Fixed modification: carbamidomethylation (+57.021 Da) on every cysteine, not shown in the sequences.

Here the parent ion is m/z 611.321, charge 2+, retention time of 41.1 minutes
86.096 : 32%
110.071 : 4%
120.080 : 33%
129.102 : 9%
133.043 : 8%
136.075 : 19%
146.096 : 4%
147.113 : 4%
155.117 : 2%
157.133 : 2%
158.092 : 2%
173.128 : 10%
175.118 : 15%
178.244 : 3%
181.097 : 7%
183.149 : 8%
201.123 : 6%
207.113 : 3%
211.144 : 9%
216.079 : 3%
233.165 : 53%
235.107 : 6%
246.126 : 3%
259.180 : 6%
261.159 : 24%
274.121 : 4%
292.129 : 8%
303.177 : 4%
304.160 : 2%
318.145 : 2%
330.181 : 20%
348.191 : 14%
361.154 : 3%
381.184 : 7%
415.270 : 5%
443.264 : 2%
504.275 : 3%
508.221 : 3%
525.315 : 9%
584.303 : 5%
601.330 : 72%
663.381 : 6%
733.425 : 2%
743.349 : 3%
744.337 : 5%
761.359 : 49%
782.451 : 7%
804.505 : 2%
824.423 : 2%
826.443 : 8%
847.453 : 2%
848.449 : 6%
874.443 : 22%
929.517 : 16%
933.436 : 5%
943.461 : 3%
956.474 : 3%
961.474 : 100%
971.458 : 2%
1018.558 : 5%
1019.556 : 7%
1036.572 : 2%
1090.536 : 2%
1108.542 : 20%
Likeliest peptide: IFSLCPSLER [0.99]
Modifications: only the fixed ones
Molecular formula: C54H88N14O16S
Intensity explained: 74%
Backbone bonds with an ion: 8 of 9
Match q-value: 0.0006
Neutral mass: 1220.627 Da
Residues whose order the peaks leave open: S7-L8
Fragment matches: 961.474 is y8+; 601.330 is y5+; 233.165 is a2+; 761.359 is y6+; 120.080 is imm F; 86.096 is imm L/I; 261.159 is b2+; 874.443 is y7+; 1108.542 is y9+; 330.181 is b3-H2O+; 175.118 is y1+; 348.191 is b3+; 173.128 is int. SL-CO; 133.043 is imm C(cam); 381.184 is y6++; 201.123 is int. SL; 235.107 is int. FS; 584.303 is y5-NH3+; 744.337 is y6-NH3+; 274.121 is int. LC; 508.221 is int. FSLC; 504.275 is y4+; 246.126 is int. LC-CO; 743.349 is y6-H2O+; 207.113 is int. FS-CO; 361.154 is int. SLC; 943.461 is y8-H2O+; 443.264 is b4-H2O+; 1090.536 is y9-H2O+; 158.092 is y1-NH3+; 304.160 is y2+

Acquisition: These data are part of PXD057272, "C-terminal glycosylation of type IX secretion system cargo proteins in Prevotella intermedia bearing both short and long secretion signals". The sample under study is from Prevotella intermedia ATCC 25611 = DSM 20706. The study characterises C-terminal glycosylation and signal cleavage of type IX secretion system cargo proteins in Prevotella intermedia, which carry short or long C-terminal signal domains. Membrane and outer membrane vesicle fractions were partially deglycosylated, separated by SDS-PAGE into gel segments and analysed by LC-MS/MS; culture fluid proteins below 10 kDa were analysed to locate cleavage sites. Recorded for this sample: strain: ATCC 25611; medium: brain-heart infusion and tryptic soy broth with hemin, vitamin K and cysteine; time: 24 h growth. Proteolysis: trypsin. Instrument: Orbitrap Fusion Lumos.